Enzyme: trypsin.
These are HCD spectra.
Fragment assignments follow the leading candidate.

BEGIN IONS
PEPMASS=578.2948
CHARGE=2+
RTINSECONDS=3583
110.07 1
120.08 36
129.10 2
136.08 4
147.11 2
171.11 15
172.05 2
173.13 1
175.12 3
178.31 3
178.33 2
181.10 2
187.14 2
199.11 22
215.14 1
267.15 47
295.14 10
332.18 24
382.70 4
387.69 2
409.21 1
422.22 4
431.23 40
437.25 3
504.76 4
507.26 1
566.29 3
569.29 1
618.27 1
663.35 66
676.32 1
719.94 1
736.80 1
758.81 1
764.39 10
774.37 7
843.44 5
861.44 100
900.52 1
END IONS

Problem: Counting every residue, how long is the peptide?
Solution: Length: 9 residues.

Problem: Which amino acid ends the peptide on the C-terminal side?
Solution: R = arginine.

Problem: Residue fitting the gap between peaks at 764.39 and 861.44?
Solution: Peak-to-peak difference 97.05; matches proline (P), residue mass 97.05.

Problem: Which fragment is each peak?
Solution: 175.12 -> y1 +R | 437.25 -> y3 +VY | 566.29 -> y4 +E | 663.35 -> y5 +P | 332.18 -> y5(2+) | 764.39 -> y6 +T | 382.70 -> y6(2+) | 861.44 -> y7 +P | 431.23 -> y7(2+) | 504.76 -> y8(2+) +F | 295.14 -> b2 +FF | 843.44 -> y7-H2O | 422.22 -> y7-H2O(2+) | 267.15 -> a2 | 569.29 -> precursor-H2O(2+) | 171.11 -> internal PT-CO | 181.10 -> internal PT-H2O | 199.11 -> internal PT | 120.08 -> Imm-F | 136.08 -> Imm-Y

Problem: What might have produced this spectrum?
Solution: FFPTPEVYR
P(correct): 0.99

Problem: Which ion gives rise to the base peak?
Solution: The ion observed at m/z 861.44 is y7. It represents the last 7 residues (PTPEVYR), charge 1+.

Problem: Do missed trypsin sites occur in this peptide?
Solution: Zero missed sites.